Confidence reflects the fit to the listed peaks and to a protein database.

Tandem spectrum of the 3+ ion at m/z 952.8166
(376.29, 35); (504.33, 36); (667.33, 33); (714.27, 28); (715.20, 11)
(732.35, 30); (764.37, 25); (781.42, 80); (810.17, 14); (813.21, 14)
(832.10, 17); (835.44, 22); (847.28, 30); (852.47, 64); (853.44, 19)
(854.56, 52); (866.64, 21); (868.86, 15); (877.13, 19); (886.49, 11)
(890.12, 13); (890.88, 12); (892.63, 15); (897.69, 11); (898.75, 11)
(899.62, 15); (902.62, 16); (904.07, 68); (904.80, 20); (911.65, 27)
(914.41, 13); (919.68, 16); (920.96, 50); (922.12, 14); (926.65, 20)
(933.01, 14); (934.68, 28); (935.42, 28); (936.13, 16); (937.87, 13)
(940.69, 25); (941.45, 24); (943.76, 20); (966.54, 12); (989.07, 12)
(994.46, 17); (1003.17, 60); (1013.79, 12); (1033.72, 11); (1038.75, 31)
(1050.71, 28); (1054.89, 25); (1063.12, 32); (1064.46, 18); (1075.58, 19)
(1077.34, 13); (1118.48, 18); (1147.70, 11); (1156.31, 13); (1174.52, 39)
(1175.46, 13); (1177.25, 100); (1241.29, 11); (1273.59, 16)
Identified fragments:
y1+: 376.29
y2+: 504.33
y3+: 667.33
b8-H2O+: 714.27
b8-H2O+ M+1: 715.20
b8+: 732.35
y4+: 781.42
y5-NH3+: 835.44
b9+: 847.28
y5+: 852.47
y5+ M+1: 853.44
b16++: 854.56
b17++: 904.07
b19++: 1003.17
b20++: 1038.75
y7+: 1050.71
y16++: 1063.12
y18++: 1156.31
b12+: 1174.52
b12+ M+1: 1175.46
b22++: 1177.25
b23++: 1241.29
Candidates, best first:
- SGGDQTSVDPMVLEQYVVVANYQK[TMT6plex] | probable, 90%
Modified residues: a TMT 6/10/11-plex tag on K24; Molecular formula: C122[13C]4H199N30[15N]O42S; Mass error: +2.3 ppm; Matched intensity: 53%; From protein: SH3 and PX domain-containing protein 2B (SH3PXD2B, A1X283); Protein's organism: Homo sapiens

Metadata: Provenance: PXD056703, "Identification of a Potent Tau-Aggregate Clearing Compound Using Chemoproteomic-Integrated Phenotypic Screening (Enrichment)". The sample analysed here came from Homo sapiens. The sample: strain: SH-SY5Y; material: cell lysate; extract: streptavidin enrichment of probe-labelled proteins. The digestion used trypsin. The fragmentation method was CID, and the measurements were made on Orbitrap Fusion Lumos. MS2 resolution: low (0.5 m/z tolerance).